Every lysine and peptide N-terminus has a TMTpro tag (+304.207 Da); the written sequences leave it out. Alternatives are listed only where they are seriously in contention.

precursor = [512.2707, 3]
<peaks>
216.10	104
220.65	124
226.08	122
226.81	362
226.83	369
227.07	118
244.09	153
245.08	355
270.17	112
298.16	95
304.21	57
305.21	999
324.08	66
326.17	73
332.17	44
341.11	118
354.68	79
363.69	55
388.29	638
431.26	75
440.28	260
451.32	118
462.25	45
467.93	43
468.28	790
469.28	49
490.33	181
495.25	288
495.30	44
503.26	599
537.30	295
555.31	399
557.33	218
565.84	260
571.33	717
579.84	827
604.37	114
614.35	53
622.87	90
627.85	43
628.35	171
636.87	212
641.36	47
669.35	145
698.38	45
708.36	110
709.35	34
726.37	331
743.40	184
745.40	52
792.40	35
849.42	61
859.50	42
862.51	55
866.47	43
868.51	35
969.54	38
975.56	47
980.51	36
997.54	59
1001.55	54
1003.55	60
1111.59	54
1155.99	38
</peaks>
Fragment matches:
980.51,y6+
468.28,b1+ +Y
555.31,b2+ +S
669.35,b3+ +N
726.37,b4+ +G
579.84,b5++ +K
636.87,b6++ +N
245.08,y2-H2O+
792.40,y4-NH3+
849.42,y5-NH3+
537.30,b2-H2O+
708.36,b4-H2O+
709.35,b4-NH3+
571.33,b5-NH3++
628.35,b6-NH3++
440.28,a1+
641.36,a3+
698.38,a4+
216.10,int. NE-CO
226.08,int. NE-H2O
244.09,int. NE
490.33,int. GK
604.37,int. NGK
305.21,cleaved tag
Likeliest peptide: YSNGKNED
Match confidence: high
Next best: none
Calculated monoisotopic mass: 1533.7920 Da; Mass error: -1.1 ppm; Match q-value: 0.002; Protein match: Major outer membrane protein (Bd0427, Q6MQN4); Position in protein: 136-143; Taxon: Bdellovibrio bacteriovorus; Precursor neutral mass: 1533.790 Da

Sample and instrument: The protease used was trypsin. Instrument of acquisition: Orbitrap Fusion Lumos.